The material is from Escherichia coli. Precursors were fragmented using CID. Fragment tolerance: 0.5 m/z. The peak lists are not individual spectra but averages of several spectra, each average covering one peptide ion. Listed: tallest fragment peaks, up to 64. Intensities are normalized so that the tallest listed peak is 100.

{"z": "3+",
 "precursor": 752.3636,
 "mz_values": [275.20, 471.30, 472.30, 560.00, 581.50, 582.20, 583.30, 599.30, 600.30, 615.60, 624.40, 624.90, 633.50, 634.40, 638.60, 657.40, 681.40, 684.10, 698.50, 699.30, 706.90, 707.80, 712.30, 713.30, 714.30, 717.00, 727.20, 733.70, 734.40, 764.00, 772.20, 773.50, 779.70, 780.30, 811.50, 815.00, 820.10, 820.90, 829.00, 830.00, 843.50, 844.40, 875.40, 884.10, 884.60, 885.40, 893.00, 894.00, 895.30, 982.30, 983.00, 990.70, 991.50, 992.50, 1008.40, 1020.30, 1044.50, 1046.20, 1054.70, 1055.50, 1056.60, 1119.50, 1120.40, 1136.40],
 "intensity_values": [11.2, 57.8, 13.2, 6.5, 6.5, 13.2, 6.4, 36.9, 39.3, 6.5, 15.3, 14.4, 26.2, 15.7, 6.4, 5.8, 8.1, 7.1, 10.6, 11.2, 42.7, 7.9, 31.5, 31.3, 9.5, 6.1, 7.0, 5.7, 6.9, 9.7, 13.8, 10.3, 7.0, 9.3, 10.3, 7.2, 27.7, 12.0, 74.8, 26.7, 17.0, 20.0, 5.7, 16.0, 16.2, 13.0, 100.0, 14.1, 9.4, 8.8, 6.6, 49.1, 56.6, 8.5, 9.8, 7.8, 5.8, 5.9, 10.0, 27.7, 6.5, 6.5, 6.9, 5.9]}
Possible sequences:
* EHADNNVDIQEFMIQPVGAK 0.99
Modifications: none; Formula: C97H151N27O33S; Calculated monoisotopic mass: 2254.0688 Da; Order taken from the database: E1-V7, P16-V17, G18-K20
Fragment assignments: b15^2 (893.00) | b14^2 (829.00) | y5 (471.30) | y9 (990.70) | b12^2 (706.90) | y6 (599.30) | y7 (712.30) | b14-H2O^2 (820.10) | b11^2 (633.50) | y8 (843.50) | b15-H2O^2 (884.10) | y11^2 or b11-H2O^2 (624.40) | b13^2 (772.20) | y5 13C (472.30) | y3 (275.20) | y19-H2O^2 or b19^2 (1054.70) | b9 (1008.40) | b8 (895.30) | b7 (780.30) | b10 (1136.40)